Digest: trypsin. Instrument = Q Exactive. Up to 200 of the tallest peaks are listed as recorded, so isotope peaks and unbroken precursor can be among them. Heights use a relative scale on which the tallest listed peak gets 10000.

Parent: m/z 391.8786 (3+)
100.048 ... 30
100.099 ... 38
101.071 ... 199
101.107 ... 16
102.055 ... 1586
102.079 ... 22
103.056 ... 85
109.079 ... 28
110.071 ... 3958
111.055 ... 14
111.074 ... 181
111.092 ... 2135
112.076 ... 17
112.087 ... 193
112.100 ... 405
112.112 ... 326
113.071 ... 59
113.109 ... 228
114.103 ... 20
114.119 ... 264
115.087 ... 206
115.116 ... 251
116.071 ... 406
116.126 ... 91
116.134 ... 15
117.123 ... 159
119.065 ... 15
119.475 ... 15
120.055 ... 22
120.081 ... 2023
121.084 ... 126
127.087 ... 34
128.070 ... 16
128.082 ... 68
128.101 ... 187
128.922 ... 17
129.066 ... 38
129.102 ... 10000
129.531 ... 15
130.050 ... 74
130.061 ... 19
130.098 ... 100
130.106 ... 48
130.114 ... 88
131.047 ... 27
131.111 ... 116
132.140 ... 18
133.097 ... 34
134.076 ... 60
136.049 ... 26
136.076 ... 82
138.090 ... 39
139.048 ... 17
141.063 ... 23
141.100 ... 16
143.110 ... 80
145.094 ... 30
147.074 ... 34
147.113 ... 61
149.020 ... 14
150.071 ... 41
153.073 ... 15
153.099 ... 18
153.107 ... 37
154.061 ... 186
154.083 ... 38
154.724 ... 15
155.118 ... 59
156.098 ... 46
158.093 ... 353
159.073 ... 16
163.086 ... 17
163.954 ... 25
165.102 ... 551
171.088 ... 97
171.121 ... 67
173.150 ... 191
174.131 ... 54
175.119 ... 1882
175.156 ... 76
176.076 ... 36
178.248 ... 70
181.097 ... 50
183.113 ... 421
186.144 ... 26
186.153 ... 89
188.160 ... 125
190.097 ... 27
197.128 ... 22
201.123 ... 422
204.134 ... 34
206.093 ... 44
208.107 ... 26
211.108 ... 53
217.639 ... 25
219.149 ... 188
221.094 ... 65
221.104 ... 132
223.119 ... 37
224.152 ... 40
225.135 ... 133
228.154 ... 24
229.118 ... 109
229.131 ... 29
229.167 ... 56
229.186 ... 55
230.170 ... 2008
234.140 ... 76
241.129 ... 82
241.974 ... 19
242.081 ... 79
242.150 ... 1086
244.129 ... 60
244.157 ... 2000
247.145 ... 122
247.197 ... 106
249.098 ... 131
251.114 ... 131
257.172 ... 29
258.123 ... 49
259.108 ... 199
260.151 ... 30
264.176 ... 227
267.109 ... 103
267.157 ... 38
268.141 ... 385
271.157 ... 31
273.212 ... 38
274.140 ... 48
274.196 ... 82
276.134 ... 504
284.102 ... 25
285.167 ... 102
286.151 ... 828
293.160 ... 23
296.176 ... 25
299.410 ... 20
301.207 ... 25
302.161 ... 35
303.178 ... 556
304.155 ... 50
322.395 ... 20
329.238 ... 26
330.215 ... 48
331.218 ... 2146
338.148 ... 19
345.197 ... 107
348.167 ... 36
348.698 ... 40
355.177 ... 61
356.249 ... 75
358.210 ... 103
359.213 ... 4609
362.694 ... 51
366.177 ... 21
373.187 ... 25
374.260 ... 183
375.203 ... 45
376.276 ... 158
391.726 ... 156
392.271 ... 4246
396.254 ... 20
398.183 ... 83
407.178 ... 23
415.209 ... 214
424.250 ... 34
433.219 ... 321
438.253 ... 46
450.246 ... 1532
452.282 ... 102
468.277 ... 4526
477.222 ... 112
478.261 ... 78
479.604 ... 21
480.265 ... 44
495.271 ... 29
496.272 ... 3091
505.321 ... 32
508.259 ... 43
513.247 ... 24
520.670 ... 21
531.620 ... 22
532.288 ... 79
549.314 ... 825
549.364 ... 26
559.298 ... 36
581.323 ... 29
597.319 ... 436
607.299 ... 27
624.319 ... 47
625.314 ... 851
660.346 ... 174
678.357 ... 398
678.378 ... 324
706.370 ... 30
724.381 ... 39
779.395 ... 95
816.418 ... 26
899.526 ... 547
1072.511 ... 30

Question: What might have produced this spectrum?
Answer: [+229.1629]-EHEVFQR, near certain

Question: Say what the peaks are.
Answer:
m/z 359.213: b1
m/z 468.277: a2
m/z 110.071: immonium H
m/z 496.272: b2
m/z 331.218: a1
m/z 120.081: immonium F
m/z 230.170: tag ion
m/z 175.119: y1
m/z 102.055: immonium E
m/z 450.246: y3
m/z 625.314: b3
m/z 286.151: y2-17
m/z 549.314: y4
m/z 303.178: y2
m/z 276.134: internal FQ
m/z 597.319: a3
m/z 201.123: internal EV-28
m/z 678.357: y5
m/z 158.093: y1-17
m/z 433.219: y3-17
m/z 101.071: immonium Q
m/z 112.087: immonium R-17
m/z 219.149: internal VF-28
m/z 111.074: immonium H 13C
m/z 660.346: y5-18
m/z 249.098: internal HE-18
m/z 121.084: immonium F 13C
m/z 247.145: internal VF
m/z 229.118: internal EV
m/z 267.109: internal HE
m/z 285.167: y2-18
m/z 532.288: y4-17
m/z 478.261: b2-18
m/z 211.108: internal EV-18
m/z 362.694: b4^2
m/z 304.155: b3-18^2
m/z 375.203: internal VFQ
m/z 724.381: b4
m/z 348.167: internal HEV-18
m/z 706.370: b4-18
m/z 607.299: b3-18
m/z 513.247: internal HEVF
m/z 366.177: internal HEV
m/z 112.076: immonium H 13C2

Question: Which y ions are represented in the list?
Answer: y1, y2, y3, y4 and y5.

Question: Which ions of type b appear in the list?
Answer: b1, b2, b3 and b4.

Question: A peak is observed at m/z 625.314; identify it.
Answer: m/z 625.314: b3, the first 3 residues (EHE), charge 1+.